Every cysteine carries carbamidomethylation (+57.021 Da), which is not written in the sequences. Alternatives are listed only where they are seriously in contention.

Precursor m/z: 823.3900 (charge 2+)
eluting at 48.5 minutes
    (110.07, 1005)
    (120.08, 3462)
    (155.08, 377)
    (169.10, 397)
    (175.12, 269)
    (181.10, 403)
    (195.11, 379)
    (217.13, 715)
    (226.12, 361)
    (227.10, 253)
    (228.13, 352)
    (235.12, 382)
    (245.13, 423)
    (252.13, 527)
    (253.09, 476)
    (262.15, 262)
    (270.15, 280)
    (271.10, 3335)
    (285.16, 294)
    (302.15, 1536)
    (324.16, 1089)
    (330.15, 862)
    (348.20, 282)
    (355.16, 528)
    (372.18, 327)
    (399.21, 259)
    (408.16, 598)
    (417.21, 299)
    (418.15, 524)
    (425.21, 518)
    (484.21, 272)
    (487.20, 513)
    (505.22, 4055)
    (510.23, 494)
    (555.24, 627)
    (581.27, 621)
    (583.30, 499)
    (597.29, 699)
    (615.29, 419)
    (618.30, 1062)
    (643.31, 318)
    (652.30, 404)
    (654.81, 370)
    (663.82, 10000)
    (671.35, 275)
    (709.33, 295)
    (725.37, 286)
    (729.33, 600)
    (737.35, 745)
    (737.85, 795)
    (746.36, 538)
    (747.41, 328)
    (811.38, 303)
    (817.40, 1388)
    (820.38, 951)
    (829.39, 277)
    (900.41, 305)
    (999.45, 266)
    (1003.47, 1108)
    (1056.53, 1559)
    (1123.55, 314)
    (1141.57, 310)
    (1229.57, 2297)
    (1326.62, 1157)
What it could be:
- ATFPPEWAQLPHHD (confidence 0.99)
Modifications: none | Calculated mass: 1644.7685 Da | Explained intensity: 76% | Bond coverage: 10 of 13 | Protein: Gamma-glutamylaminecyclotransferase (GGACT, Q9BVM4) | Organism: Homo sapiens | Observed mass: 1644.765 Da | Order not shown by the fragments: A1-T2, P5-E6, H13-D14
Peak assignments:
* 271.10 = y2+
* 408.16 = y3+
* 505.22 = y4+
* 618.30 = y5+
* 746.36 = y6+
* 817.40 = y7+
* 1003.47 = y8+
* 1229.57 = y10+
* 615.29 = y10++
* 1326.62 = y11+
* 663.82 = y11++
* 737.35 = y12++
* 417.21 = b4+
* 643.31 = b6+
* 829.39 = b7+
* 1141.57 = b10+
* 253.09 = y2-H2O+
* 487.20 = y4-H2O+
* 729.33 = y6-NH3+
* 654.81 = y11-H2O++
* 155.08 = b2-H2O+
* 302.15 = b3-H2O+
* 399.21 = b4-H2O+
* 811.38 = b7-H2O+
* 1123.55 = b10-H2O+
* 195.11 = int(PP)
* 217.13 = int(FP-CO)
* 227.10 = int(PE)
* 235.12 = int(PH)
* 245.13 = int(FP)
* 324.16 = int(PPE)
* 510.23 = int(PPEW)
* 709.33 = int(PPEWAQ)
* 725.37 = int(PEWAQL)
* 110.07 = imm H
* 120.08 = imm F
* 737.85 = y12++ isotope

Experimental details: The biological source of the sample is Homo sapiens. Method used for fragmentation: HCD.